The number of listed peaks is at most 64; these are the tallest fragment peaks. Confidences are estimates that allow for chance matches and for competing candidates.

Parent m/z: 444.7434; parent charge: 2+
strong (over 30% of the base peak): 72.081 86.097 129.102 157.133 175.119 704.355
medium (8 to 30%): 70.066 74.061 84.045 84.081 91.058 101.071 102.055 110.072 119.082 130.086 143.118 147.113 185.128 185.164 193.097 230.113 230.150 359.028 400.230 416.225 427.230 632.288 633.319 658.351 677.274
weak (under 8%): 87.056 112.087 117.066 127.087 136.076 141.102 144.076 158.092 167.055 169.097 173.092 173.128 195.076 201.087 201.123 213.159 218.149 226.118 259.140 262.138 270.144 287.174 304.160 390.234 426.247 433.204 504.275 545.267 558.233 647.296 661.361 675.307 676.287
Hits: {"ALAENSGVK": 0.99}
PTMs: none; Elemental formula: C37H65N11O14; Precursor error: +1.1 ppm; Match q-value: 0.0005; Neutral mass: 887.472 Da
Ion assignments:
72.08 immonium V
84.05 immonium E-H2O
84.08 immonium K-NH3
86.10 immonium L/I
87.06 immonium N
102.06 immonium E
129.10 y1-H2O
130.09 y1-NH3
147.11 y1
157.13 a2
185.13 b2
390.23 y4
504.28 y5
633.32 y6
704.36 y7

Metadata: Biological source: Mus musculus. Proteins were proteolysed with trypsin. Instrument and fragmentation method: Q Exactive Plus, HCD.